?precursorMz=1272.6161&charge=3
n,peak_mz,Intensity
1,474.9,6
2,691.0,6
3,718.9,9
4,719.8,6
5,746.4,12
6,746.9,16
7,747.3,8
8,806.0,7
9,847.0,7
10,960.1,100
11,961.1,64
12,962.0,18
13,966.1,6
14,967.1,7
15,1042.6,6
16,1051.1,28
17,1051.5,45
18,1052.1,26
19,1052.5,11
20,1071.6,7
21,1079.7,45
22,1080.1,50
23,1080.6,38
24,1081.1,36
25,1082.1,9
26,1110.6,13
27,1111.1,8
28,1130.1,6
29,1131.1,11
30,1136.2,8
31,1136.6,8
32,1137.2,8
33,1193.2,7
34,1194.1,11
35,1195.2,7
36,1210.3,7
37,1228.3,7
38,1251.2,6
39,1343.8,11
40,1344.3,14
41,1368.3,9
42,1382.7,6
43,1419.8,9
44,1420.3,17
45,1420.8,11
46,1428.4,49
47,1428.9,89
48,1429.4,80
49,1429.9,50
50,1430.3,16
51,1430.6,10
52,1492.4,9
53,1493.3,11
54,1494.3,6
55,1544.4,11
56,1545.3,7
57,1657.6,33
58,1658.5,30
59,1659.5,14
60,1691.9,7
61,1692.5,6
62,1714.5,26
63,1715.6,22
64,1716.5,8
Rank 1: (+229.16)-GFP(+15.99)GDAGLP(+15.99)GPP(+15.99)GFLGPP(+15.99)GP(+15.99)AGTP(+15.99)GQIDC(+57.02)DTDVK(+229.16) - long shot, 15% / (+229.16)-GFP(+15.99)GDAGLP(+15.99)GPP(+15.99)GFLGP(+15.99)P(+15.99)GPAGTP(+15.99)GQIDC(+57.02)DTDVK(+229.16) - long shot, 15%
These differ only in where the modification sits.
Measured neutral mass: 3814.826 Da
Labelled peaks (first sequence):
960.1 b8
1428.9 y26^2+
961.1 b8 iso1
1080.1 y19^2+
1051.5 y18^2+
1657.6 b15
1658.5 b15 iso1
1714.5 b16
1715.6 b16 iso1
746.9 y11^2+
1343.8 y24^2+
1544.4 b14
1194.1 y8
1493.3 y11 iso1
1492.4 y11
1419.8 y26-NH3^2+ or y26-H2O^2+
718.9 b5
1368.3 b27^2+
1136.2 y20^2+
847.0 b7
1691.9 y32^2+
1545.3 b14 iso1
1195.2 y8 iso1
806.0 y5
474.9 y2
1130.1 b10
966.1 y6

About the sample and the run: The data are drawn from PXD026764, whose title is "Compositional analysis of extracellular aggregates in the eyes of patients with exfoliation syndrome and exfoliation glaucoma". The sample originates from Homo sapiens. Peptides were generated by digestion with trypsin. The spectra come from Orbitrap Fusion, and fragmentation was by CID. Fragment m/z values are accurate only to about 0.5.